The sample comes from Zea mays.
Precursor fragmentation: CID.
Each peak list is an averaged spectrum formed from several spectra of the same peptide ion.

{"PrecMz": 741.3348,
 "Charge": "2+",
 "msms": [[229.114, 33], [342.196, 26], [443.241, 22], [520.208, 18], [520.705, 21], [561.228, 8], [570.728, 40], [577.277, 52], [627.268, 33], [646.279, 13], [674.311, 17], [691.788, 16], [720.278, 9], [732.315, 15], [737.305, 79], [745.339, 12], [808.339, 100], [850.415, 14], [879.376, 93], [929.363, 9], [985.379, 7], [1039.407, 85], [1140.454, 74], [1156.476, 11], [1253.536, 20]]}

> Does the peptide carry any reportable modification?
Modified: yes (carbamidomethylation on C5 and carbamidomethylation on C8).

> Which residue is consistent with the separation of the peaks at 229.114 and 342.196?
A gap of 113.082 fits leucine or isoleucine (L/I), residue mass 113.084.

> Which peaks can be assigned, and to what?
- y6+, 577.277
- y7+, 737.305
- y8+, 808.339
- y9+, 879.376
- y10+, 1039.407
- y10++, 520.208
- y11+, 1140.454
- y11++, 570.728
- y12+, 1253.536
- y12++, 627.268
- y13++, 691.788
- b2+, 229.114
- b3+, 342.196
- b4+, 443.241
- b6+, 674.311
- b7+, 745.339
- b11+, 1156.476
- parent-H2O++, 732.315
- y10++ isotope, 520.705

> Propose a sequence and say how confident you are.
VEITC(cam)AAC(cam)GGHLGH
Certainty: very strong, 99%

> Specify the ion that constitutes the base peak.
The ion at m/z 808.339 is y8+, corresponding to the last 8 residues (ACGGHLGH), charge 1+.